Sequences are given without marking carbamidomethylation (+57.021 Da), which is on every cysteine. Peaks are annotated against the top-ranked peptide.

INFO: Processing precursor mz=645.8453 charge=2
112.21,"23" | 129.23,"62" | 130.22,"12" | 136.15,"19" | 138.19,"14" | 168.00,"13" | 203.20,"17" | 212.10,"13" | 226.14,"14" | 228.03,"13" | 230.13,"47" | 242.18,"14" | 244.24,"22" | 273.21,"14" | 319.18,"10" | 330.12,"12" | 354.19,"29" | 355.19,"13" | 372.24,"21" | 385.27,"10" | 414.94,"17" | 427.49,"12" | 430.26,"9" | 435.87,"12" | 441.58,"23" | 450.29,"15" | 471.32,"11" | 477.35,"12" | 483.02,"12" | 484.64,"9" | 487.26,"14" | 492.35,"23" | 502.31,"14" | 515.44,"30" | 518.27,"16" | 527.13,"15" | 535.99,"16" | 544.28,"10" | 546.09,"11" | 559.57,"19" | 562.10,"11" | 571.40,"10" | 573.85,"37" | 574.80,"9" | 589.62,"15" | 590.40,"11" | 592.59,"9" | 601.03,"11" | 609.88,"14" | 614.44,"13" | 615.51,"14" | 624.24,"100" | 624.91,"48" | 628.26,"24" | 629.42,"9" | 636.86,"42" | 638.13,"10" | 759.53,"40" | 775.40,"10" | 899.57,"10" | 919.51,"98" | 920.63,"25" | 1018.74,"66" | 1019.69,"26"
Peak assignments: [(319.18, "y3"), (518.27, "y5"), (759.53, "y8"), (919.51, "y9"), (1018.74, "y10"), (573.85, "y11 2+"), (273.21, "b2"), (372.24, "b3"), (129.23, "y1-H2O"), (430.26, "y4-NH3"), (354.19, "b3-H2O"), (571.40, "b5-H2O or y6-H2O"), (636.86, "prec-H2O 2+"), (920.63, "y9 M+1"), (1019.69, "y10 M+1")]
Best hit: [Carbamyl]-TKVCGIAAQATK
Reliability: 0.65
Next best: TK[Carbamyl]VCGIAAQATK (0.10)
The fragments leave the site open.
Precursor neutral mass: 1289.676 Da

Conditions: Organism: Methylorubrum extorquens PA1. The sample: strain: PA1; material: bacterial cells. The protein sample was treated with trypsin for digestion. MS2 spectra: HCD, acquired on Orbitrap Fusion. The fragment scans are low resolution (about ±0.5 m/z).